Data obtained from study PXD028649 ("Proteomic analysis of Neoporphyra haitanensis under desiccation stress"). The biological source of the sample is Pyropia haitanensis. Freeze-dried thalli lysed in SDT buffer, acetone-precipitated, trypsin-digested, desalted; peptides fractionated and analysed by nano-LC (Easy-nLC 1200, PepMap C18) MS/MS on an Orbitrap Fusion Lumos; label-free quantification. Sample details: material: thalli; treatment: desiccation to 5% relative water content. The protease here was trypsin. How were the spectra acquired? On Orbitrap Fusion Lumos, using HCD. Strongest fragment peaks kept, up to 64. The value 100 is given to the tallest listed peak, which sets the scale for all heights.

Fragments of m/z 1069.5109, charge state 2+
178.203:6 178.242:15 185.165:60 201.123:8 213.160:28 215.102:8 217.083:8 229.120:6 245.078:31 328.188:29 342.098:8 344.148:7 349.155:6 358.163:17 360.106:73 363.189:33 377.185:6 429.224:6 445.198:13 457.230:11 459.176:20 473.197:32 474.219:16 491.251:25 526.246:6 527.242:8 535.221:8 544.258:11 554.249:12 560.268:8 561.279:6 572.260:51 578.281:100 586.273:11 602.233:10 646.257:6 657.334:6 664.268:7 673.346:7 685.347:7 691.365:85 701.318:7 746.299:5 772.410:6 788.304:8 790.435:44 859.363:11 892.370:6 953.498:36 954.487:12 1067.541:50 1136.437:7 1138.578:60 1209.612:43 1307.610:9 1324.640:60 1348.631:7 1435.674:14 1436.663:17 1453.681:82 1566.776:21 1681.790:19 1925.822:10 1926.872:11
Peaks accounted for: 363.189: y(3), 491.251: y(4), 578.281: y(5), 691.365: y(6), 790.435: y(7), 953.498: y(8), 1067.541: y(9), 1138.578: y(10), 1209.612: y(11), 1324.640: y(12), 1453.681: y(13), 1566.776: y(14), 1681.790: y(15), 213.160: b(2), 328.188: b(3), 457.230: b(4), 572.260: b(5), 685.347: b(6), 474.219: y(4)-NH3, 560.268: y(5)-H2O, 673.346: y(6)-H2O, 561.279: y(10)-NH3++, 1307.610: y(12)-NH3, 1435.674: y(13)-H2O, 1436.663: y(13)-NH3, 554.249: b(5)-H2O, 185.165: a(2), 201.123: int LS, 215.102: int VD, 217.083: int SE, 229.120: int DI, 245.078: int DE, 344.148: int VDE, 349.155: int ANY, 358.163: int EDI, 360.106: int DED, 377.185: int NYV, 459.176: int VDED
Putative peptide: LVDEDIEDAANYVLSQSEK (very high, 99%)
Precursor error: +0.5 ppm | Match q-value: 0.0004 | Observed mass: 2137.007 Da